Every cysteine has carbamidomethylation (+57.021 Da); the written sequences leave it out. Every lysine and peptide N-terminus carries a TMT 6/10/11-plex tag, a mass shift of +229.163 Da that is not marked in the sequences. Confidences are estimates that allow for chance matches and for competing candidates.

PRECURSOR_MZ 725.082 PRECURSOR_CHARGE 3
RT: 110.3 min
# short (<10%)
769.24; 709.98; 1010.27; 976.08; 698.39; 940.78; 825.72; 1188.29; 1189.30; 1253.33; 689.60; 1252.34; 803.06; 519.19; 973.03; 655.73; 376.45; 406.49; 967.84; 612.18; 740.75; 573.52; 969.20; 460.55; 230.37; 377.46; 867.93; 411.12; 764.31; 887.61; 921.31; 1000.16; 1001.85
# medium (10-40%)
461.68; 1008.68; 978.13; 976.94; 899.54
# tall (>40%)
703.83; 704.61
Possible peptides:
* M(+15.99)FIGGLSWDTSKK: 99%
PTMs: oxidation on M1 | Chemical formula: C91[13C]12H164N19[15N]3O26S | Calculated monoisotopic mass: 2172.2221 Da | Intensity explained: 12% | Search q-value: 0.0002 | Measured neutral mass: 2172.224 Da | Order not fixed by the main ion series: M1-F2, G4-L6, S7-W8, T10-K13
Fragment ions:
461.68 y4++
519.19 y5++
655.73 y7++
769.24 y10++
825.72 y11++

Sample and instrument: Sample: Homo sapiens. Conditions of this sample: run type: fraction series; material: hiPSC-derived pancreatic endocrine cells and adult pancreatic islets (mixed in TMT pool); extract: basic pH reversed-phase peptide fraction. Enzyme: trypsin. How were the spectra acquired? On Orbitrap Fusion, using CID. Fragment masses are of low resolution, good to about 0.5 m/z.